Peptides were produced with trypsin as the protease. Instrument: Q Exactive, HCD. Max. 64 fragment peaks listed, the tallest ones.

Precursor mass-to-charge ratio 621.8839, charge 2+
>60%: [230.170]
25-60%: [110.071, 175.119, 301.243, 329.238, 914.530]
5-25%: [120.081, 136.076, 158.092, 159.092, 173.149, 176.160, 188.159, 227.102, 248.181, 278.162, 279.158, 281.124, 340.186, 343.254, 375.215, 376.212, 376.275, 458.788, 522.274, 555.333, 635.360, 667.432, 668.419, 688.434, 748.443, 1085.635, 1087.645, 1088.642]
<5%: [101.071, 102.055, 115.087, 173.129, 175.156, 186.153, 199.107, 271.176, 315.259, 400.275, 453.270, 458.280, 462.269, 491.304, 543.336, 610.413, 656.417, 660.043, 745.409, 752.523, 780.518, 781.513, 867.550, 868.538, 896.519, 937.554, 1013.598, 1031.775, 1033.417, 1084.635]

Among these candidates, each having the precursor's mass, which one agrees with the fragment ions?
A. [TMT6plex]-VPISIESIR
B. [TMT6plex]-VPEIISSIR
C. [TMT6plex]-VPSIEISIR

The answer is [TMT6plex]-VPEIISSIR, option B. Matched b and y ion counts: 4 for A, 8 for B and 4 for C.

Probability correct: 99%
Fragment ions: 102.055 imm(E), 158.092 y1-NH3, 175.119 y1, 230.170 cleaved tag, 271.176 y2-NH3, 301.243 a1, 329.238 b1, 340.186 internal PEI, 453.270 internal PEII, 462.269 y4, 555.333 b3, 668.419 b4, 688.434 y6, 868.538 b6, 896.519 y8-H2O, 914.530 y8, 937.554 b7-H2O